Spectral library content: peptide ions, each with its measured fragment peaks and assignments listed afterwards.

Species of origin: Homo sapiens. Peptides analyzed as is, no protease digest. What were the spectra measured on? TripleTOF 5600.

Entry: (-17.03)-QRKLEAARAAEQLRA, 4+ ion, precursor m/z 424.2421
[110.07]=27.1
[120.08]=20.5
[129.10]=8.5
[159.07]=14.9
[268.13]=7.8 = b2
[396.23]=11.3 = b3
[428.23]=6.7 = int EAAR
[462.24]=7.0
[470.28]=9.1 = y4-17
[483.26]=10.3
[487.30]=10.1 = y4
[491.31]=7.3 = b4-18
[528.81]=7.2 = y10^2
[604.33]=8.7 = b11^2
[616.33]=6.9 = y5
[616.36]=8.1
[681.35]=8.9
[687.38]=9.2 = y6
[758.42]=13.9 = y7
[825.51]=6.9
[838.47]=8.4
[846.97]=100.0
[985.55]=17.4 = y9
[985.59]=12.4
[1013.49]=10.1
[1056.57]=19.3
[1056.59]=17.4 = y10
[1062.52]=30.9
[1062.58]=7.5
[1096.59]=7.8
[1161.59]=13.0
[1161.62]=25.4
[1167.62]=12.8 = y11-18
[1185.64]=13.0 = y11
[1232.68]=9.4
[1259.23]=12.2
[1269.16]=26.7
[1691.93]=56.1
[1692.67]=12.9
[1928.02]=19.4
Confidence: 0.99

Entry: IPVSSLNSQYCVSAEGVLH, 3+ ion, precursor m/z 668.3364
[110.07]=25.1 = imm(H)
[136.08]=41.0 = imm(Y)
[156.08]=44.2 = y1
[159.09]=45.9
[233.11]=23.5
[239.15]=26.1
[251.16]=23.8
[257.16]=47.2
[269.16]=100.0 = y2
[310.20]=24.9 = b3
[329.18]=31.6
[416.18]=27.9
[421.27]=27.5
[426.21]=42.1
[483.23]=27.9
[521.25]=35.6
[563.18]=28.5
[571.22]=30.2
[597.36]=28.8 = b6
[625.32]=29.0 = y6
[634.33]=31.3
[653.43]=23.4
[666.32]=23.4
[711.41]=35.6 = b7
[712.36]=65.8 = y7
[747.41]=59.6
[813.42]=24.3
[818.50]=42.6
[832.44]=30.5
[905.41]=24.9
[907.41]=27.9
[914.45]=68.6 = y9
[919.50]=75.5
[926.50]=50.0 = b9
[967.54]=25.2
[973.53]=25.3
[1105.58]=26.1
[1173.58]=23.7
[1192.52]=26.6 = b11
[2026.05]=23.7
Confidence: 0.99

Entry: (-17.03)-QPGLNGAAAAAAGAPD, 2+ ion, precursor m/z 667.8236
[110.07]=9.9
[171.10]=10.1
[201.12]=8.2
[231.10]=100.0 = y2
[239.15]=7.8
[326.15]=9.7
[351.21]=10.8
[377.18]=8.2
[467.21]=14.2
[484.24]=8.5
[488.70]=8.5
[493.24]=17.4 = b5
[550.26]=29.0 = b6
[576.27]=17.6
[621.30]=11.9 = b7
[675.33]=9.1
[692.34]=33.1 = b8
[745.36]=6.2 = b9-18
[746.36]=12.4 = b9-17
[750.29]=6.2
[762.31]=6.2
[763.37]=28.0 = b9
[774.45]=6.2
[786.89]=6.3
[790.37]=6.3
[799.37]=9.4
[817.40]=9.5 = b10-17
[830.36]=6.3
[834.41]=25.4 = b10
[838.26]=6.4
[905.47]=9.7 = b11
[907.45]=6.5
[929.36]=6.5
[931.42]=6.5
[976.50]=9.9 = b12
[1008.49]=6.7
[1385.50]=7.4
[1831.41]=8.3
[2192.10]=8.3
[2436.15]=8.3
Confidence: 0.99